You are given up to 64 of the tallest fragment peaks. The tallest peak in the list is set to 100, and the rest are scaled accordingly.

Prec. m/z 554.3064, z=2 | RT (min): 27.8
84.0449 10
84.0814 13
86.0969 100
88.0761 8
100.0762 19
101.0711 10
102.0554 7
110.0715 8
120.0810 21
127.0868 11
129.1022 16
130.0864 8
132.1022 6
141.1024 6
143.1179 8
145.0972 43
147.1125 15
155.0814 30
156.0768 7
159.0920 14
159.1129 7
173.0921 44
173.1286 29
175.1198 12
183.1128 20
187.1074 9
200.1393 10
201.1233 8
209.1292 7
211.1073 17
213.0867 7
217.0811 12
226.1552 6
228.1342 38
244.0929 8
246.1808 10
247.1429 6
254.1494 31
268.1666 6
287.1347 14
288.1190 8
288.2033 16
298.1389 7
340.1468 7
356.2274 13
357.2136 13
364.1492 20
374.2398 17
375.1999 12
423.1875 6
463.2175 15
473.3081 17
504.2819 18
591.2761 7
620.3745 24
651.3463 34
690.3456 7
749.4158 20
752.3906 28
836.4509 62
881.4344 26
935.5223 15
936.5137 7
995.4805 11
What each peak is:
y1	147.1125
y2	246.1808
y3	374.2398
y4	473.3081
y5	620.3745
y6	749.4158
y7	836.4509
y8	935.5223
b2	173.0921
y1-H2O	129.1022
y1-NH3	130.0864
y3-H2O	356.2274
y3-NH3	357.2136
b2-H2O	155.0814
b3-H2O	254.1494
a2	145.0972
internal SEF	364.1492
internal FVQ	375.1999
internal VSEF	463.2175
immonium E-H2O	84.0449
immonium K-NH3	84.0814
immonium Q	101.0711
immonium E	102.0554
immonium F	120.0810
Peptide: ATVSEFVQVK
ID confidence: 99%
Elemental formula: C50H82N12O16; Calculated monoisotopic mass: 1106.5972 Da; Precursor mass error: +1.0 ppm; Bonds covered: 8 of 9; Neutral mass: 1106.598 Da; Residues the ladder does not order: A1-T2

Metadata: Enzyme: trypsin. For these measurements the instrument was Q Exactive and fragmentation was done by HCD.